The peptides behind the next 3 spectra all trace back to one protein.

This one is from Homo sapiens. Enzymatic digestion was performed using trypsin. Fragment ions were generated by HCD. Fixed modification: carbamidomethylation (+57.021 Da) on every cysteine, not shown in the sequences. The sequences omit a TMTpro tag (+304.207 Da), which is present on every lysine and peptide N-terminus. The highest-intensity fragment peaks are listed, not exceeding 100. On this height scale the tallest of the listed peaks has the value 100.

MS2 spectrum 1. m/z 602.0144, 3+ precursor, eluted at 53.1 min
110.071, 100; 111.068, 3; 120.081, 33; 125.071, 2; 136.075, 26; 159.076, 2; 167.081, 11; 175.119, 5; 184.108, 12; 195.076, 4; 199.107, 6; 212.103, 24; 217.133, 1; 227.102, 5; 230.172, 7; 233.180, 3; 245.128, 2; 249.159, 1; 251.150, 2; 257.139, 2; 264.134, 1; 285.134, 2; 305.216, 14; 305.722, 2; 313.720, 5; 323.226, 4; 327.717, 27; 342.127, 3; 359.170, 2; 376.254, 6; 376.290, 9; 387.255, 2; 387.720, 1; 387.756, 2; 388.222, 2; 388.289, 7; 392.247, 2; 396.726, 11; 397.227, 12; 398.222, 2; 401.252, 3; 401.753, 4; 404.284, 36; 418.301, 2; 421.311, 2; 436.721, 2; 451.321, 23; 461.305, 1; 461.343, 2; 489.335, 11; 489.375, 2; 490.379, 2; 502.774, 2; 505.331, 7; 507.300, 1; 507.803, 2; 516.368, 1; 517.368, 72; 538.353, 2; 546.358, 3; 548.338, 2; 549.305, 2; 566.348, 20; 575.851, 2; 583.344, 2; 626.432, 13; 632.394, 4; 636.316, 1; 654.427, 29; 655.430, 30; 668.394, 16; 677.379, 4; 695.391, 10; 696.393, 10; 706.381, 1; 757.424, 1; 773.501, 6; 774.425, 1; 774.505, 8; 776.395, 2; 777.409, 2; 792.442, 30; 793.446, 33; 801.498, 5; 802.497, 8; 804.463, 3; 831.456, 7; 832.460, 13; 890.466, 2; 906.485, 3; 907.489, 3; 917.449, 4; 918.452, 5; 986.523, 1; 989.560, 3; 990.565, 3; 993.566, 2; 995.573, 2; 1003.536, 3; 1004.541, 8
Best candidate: VLHFPNPEDK
ID confidence: secure
Ion assignments: 451.32 y1, 566.35 y2, 695.39 y3, 792.44 y4, 396.73 y4^2+, 906.49 y5, 1003.54 y6, 404.28 b1, 517.37 b2, 654.43 b3, 327.72 b3^2+, 801.50 b4, 401.25 b4^2+, 548.34 y2-H2O, 677.38 y3-H2O, 387.72 y4-H2O^2+, 986.52 y6-NH3, 392.25 b4-H2O^2+, 995.57 b6-NH3, 376.29 a1, 489.38 a2, 626.43 a3, 773.50 a4, 184.11 internal-PN-CO, 199.11 internal-PE-CO, 212.10 internal-PN, 217.13 internal-FP-CO, 227.10 internal-PE, 245.13 internal-FP, 251.15 internal-LH, 257.14 internal-HF-CO, 285.13 internal-HF, 359.17 internal-FPN, 398.22 internal-LHF, 110.07 immonium H, 120.08 immonium F, 305.22 tag ion

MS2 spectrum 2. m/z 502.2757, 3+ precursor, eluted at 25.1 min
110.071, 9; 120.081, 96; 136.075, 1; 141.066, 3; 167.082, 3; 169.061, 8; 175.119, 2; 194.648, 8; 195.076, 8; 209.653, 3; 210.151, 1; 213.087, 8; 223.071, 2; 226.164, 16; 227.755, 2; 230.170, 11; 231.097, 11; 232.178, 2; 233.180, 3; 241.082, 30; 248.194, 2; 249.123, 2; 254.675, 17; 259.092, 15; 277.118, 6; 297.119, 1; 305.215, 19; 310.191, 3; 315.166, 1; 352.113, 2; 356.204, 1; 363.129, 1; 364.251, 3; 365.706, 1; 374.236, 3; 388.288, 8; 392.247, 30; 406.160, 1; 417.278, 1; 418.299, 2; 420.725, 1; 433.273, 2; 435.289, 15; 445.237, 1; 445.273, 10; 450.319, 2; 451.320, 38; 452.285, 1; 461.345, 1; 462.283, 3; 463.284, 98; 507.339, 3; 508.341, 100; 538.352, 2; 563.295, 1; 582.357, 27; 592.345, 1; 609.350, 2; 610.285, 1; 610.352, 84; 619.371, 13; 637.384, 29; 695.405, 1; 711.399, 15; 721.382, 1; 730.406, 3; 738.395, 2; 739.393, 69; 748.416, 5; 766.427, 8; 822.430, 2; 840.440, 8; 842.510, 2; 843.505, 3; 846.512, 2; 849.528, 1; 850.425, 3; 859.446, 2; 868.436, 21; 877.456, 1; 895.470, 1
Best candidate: SAFEEEGK
ID confidence: secure
Ion assignments: 451.32 y1, 226.16 y1^2+, 508.34 y2, 254.68 y2^2+, 637.38 y3, 766.43 y4, 895.47 y5, 392.25 b1, 463.28 b2, 610.35 b3, 739.39 b4, 868.44 b5, 619.37 y3-H2O, 310.19 y3-H2O^2+, 748.42 y4-H2O, 877.46 y5-H2O, 445.27 b2-H2O, 592.35 b3-H2O, 721.38 b4-H2O, 850.43 b5-H2O, 364.25 a1, 435.29 a2, 582.36 a3, 711.40 a4, 840.44 a5, 231.10 internal-EE-CO, 241.08 internal-EE-H2O, 249.12 internal-FE-CO, 259.09 internal-EE, 277.12 internal-FE, 406.16 internal-FEE, 120.08 immonium F, 305.22 tag ion

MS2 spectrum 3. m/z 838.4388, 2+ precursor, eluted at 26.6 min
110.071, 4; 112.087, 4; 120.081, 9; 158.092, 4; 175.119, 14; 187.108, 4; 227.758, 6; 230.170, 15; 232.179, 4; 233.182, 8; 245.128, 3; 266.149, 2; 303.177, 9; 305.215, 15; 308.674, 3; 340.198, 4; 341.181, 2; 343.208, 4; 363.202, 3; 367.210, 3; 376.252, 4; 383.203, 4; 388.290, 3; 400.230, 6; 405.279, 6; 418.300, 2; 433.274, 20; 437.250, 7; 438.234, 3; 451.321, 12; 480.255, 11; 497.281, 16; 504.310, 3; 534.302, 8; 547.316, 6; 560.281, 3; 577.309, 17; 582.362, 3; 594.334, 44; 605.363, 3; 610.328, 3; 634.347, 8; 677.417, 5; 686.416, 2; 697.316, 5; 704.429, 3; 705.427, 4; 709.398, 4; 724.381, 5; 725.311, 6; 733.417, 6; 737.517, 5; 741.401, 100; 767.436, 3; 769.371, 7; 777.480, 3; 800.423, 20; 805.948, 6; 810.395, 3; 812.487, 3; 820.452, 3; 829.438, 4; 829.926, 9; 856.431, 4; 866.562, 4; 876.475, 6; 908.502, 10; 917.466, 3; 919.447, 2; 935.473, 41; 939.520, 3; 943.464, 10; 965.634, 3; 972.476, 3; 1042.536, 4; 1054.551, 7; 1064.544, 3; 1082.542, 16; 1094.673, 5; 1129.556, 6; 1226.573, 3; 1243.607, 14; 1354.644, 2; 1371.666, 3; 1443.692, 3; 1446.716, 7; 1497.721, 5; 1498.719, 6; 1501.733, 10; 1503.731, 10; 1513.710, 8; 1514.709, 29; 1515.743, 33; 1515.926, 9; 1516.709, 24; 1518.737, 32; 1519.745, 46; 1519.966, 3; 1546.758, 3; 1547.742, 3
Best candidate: QNSVSDFPPPAGR
ID confidence: secure
Ion assignments: 175.12 y1, 303.18 y3, 400.23 y4, 497.28 y5, 594.33 y6, 741.40 y7, 856.43 y8, 943.46 y9, 1042.54 y10, 1129.56 y11, 1243.61 y12, 433.27 b1, 547.32 b2, 634.35 b3, 733.42 b4, 820.45 b5, 935.47 b6, 1082.54 b7, 158.09 y1-NH3, 383.20 y4-NH3, 480.26 y5-NH3, 577.31 y6-NH3, 724.38 y7-NH3, 1226.57 y12-NH3, 917.47 b6-H2O, 1064.54 b7-H2O, 405.28 a1, 1054.55 a7, 829.44 p-H2O^2+, 829.93 p-NH3^2+, 187.11 internal-SV, 245.13 internal-FP, 266.15 internal-PPA, 363.20 internal-PPPA, 112.09 immonium R-NH3, 120.08 immonium F, 305.22 tag ion

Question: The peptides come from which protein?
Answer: Rab3 GTPase-activating protein catalytic subunit (RAB3GAP1, Q15042).

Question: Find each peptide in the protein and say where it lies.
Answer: SAFEEEGK (348-355), VLHFPNPEDK (818-827), QNSVSDFPPPAGR (925-937).

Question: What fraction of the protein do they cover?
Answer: The peptides include 31 of the 981 residues of the protein (3%).